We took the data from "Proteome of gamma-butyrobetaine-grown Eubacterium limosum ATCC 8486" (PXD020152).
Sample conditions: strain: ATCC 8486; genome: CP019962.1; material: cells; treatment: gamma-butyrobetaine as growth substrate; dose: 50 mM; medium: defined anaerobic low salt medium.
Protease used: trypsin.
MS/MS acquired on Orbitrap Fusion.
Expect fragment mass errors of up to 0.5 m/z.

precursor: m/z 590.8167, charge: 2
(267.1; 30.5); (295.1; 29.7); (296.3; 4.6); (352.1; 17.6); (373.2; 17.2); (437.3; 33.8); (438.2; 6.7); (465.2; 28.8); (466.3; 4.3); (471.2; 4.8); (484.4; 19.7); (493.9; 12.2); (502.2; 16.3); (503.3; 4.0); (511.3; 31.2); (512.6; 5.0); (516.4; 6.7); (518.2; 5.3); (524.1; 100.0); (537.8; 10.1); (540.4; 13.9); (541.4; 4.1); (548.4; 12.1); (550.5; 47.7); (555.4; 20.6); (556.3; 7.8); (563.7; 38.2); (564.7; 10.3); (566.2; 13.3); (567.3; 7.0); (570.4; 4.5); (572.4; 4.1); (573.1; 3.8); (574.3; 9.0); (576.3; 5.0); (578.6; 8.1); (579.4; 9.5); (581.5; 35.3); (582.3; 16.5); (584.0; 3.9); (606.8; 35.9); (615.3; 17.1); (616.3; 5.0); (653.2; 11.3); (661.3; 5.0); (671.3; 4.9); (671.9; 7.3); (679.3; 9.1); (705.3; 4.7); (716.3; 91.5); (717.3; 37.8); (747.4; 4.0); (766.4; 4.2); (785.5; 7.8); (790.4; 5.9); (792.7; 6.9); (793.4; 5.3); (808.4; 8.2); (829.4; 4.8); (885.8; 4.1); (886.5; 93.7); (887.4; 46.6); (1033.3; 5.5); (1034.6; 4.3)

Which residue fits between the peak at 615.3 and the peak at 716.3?
The separation is 101.0, consistent with threonine (T) at residue mass 101.0.

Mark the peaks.
| m/z | ion |
|---|---|
| 373.2 | y3 +PEK |
| 502.2 | y4 +E |
| 615.3 | y5 +I |
| 716.3 | y6 +T |
| 829.4 | y7 +I |
| 886.5 | y8 +G |
| 295.1 | b2 +FF |
| 352.1 | b3 +G |
| 465.2 | b4 +I |
| 566.2 | b5 +T |
| 679.3 | b6 +I |
| 808.4 | b7 +E |
| 661.3 | b6-H2O |
| 790.4 | b7-H2O |
| 267.1 | a2 |
| 581.5 | precursor-H2O²⁺ |
| 466.3 | b4 M+1 |
| 503.3 | y4 M+1 |
| 616.3 | y5 M+1 |
| 717.3 | y6 M+1 |
| 887.4 | y8 M+1 |

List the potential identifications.
FFGITIEPEK
Confidence in the match: 0.99
Alternatives: none close

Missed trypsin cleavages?
Missed cleavages: none.

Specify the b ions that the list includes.
b2, b3, b4, b5, b6 and b7.